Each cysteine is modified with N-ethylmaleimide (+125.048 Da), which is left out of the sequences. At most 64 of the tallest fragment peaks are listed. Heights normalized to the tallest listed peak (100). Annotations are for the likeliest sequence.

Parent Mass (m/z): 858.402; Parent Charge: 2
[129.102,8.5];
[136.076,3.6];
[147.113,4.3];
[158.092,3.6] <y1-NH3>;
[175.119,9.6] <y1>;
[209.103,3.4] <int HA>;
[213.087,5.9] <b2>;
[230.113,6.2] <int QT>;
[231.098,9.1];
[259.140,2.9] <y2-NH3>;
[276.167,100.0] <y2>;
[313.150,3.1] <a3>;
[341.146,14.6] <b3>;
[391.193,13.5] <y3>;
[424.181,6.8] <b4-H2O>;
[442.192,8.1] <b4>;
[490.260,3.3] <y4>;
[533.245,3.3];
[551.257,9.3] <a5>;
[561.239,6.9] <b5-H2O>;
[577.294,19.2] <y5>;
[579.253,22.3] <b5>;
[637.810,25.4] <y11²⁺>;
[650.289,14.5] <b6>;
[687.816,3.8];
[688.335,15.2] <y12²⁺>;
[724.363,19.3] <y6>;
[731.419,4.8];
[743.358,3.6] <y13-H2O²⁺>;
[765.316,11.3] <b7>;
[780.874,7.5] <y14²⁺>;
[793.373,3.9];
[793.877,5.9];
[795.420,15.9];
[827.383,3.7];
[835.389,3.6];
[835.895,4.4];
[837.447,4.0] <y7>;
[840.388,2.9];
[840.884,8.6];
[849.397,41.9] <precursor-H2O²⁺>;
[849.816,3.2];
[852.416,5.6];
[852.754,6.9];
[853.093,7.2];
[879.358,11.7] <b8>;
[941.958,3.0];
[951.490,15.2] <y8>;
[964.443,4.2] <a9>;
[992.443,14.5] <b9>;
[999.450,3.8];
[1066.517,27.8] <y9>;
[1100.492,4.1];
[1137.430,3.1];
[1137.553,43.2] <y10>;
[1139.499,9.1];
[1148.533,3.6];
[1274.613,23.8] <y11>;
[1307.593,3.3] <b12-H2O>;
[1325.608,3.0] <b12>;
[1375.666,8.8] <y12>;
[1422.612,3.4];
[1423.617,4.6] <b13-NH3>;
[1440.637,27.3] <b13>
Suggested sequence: (+26)-EGQTHADNIFSVDTR
Confidence: 0.85
Runners-up: something unlisted (confidence 0.15)
Modified residues: an acetaldehyde adduct on the N-terminus
Share of listed intensity explained: 80%
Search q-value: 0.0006
Observed mass: 1714.789 Da

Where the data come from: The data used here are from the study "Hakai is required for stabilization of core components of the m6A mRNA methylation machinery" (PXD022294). The material is from Drosophila melanogaster. Enzymatic digestion was performed using trypsin. For these measurements the instrument was Q Exactive Plus and fragmentation was done by HCD.